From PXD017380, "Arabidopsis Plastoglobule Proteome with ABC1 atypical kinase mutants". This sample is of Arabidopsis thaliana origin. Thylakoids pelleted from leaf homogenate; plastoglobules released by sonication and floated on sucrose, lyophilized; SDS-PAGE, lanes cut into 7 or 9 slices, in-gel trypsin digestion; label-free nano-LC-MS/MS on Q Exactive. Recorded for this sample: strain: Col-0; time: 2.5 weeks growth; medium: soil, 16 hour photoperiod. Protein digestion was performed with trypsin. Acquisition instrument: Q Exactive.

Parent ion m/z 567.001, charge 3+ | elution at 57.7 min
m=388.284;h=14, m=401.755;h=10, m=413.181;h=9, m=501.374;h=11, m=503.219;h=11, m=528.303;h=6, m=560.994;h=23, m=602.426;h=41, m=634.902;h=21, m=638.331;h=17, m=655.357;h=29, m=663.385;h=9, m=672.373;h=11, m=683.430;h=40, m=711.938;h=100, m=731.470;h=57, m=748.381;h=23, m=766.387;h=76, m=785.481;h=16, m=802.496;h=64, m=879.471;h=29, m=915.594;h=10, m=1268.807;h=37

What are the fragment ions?
- 388.284: y3
- 501.374: y4
- 602.426: y5
- 731.470: y6
- 802.496: y7
- 401.755: y7 2+
- 915.594: y8
- 1268.807: y11
- 634.902: y11 2+
- 683.430: y12 2+
- 711.938: y13 2+
- 785.481: y14 2+
- 413.181: b4-H2O
- 638.331: b6-H2O
- 766.387: b7-H2O
- 879.471: b8-H2O
- 560.994: parent-H2O 3+

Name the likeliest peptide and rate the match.
EFGPPKQIAETLIKK
Chance of being right: 0.99

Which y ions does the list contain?
y3, y4, y5, y6, y7, y8, y11, y12, y13 and y14.

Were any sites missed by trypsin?
missed=2; after K6 and K14.

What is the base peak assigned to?
The m/z 711.938 peak is y13 2+, meaning the last 13 residues (GPPKQIAETLIKK), charge 2+.